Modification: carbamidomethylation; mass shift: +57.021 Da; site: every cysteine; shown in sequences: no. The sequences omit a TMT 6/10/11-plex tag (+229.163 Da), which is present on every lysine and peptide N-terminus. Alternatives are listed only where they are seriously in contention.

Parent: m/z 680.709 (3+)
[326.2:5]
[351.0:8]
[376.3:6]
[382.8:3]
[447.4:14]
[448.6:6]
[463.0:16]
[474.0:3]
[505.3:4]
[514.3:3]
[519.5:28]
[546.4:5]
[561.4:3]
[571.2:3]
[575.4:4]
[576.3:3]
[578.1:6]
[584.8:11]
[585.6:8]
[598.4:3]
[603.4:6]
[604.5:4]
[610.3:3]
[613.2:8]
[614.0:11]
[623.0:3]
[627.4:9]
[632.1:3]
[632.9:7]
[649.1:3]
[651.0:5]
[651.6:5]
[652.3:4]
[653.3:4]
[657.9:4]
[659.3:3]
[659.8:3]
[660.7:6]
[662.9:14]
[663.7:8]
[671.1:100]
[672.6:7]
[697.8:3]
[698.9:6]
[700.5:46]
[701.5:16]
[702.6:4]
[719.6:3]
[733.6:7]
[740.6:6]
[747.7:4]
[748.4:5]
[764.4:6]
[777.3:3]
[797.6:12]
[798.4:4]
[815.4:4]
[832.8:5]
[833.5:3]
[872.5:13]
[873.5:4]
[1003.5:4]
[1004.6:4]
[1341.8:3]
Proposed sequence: GNIHICLMGDPGVAK
Estimated confidence: near certain, 99%
Explained intensity: 57%
Bonds covered: 10 of 14
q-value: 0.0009
Organism: Mus musculus
Observed mass: 2039.105 Da
Order taken from the database: G1-I3, H4-I5, G9-D10
Fragment assignments:
[326.2:5] ?
[351.0:8] y5^2
[376.3:6] y1
[382.8:3] b5^2
[447.4:14] y2
[448.6:6] ?
[463.0:16] b6^2
[474.0:3] ?
[505.3:4] ?
[514.3:3] b3
[519.5:28] b7^2
[546.4:5] y3
[561.4:3] ?
[571.2:3] ?
[575.4:4] ?
[576.3:3] ?
[578.1:6] ?
[584.8:11] b8^2
[585.6:8] ?
[598.4:3] ?
[603.4:6] y4
[604.5:4] ?
[610.3:3] ?
[613.2:8] ?
[614.0:11] ?
[623.0:3] ?
[627.4:9] ?
[632.1:3] ?
[632.9:7] ?
[649.1:3] ?
[651.0:5] ?
[651.6:5] ?
[652.3:4] ?
[653.3:4] ?
[657.9:4] ?
[659.3:3] ?
[659.8:3] ?
[660.7:6] ?
[662.9:14] ?
[663.7:8] ?
[671.1:100] b10^2
[672.6:7] ?
[697.8:3] ?
[698.9:6] ?
[700.5:46] y5
[701.5:16] y5 13C
[702.6:4] ?
[719.6:3] ?
[733.6:7] ?
[740.6:6] ?
[747.7:4] ?
[748.4:5] ?
[764.4:6] ?
[777.3:3] ?
[797.6:12] b13^2
[798.4:4] ?
[815.4:4] ?
[832.8:5] ?
[833.5:3] ?
[872.5:13] y7
[873.5:4] y7 13C
[1003.5:4] y8
[1004.6:4] ?
[1341.8:3] ?

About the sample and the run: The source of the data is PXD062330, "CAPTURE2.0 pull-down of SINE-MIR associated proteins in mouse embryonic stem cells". Taxon: Mus musculus. Conditions of this sample: strain: embryonic stem cells; material: cells; extract: CAPTURE2.0 biotin pull-down (biotinylated dCas9 with MIR-targeting sgRNAs). The sample was digested using trypsin. Instrument and fragmentation method: Orbitrap Eclipse, CID. The fragment scans are low resolution (about ±0.5 m/z).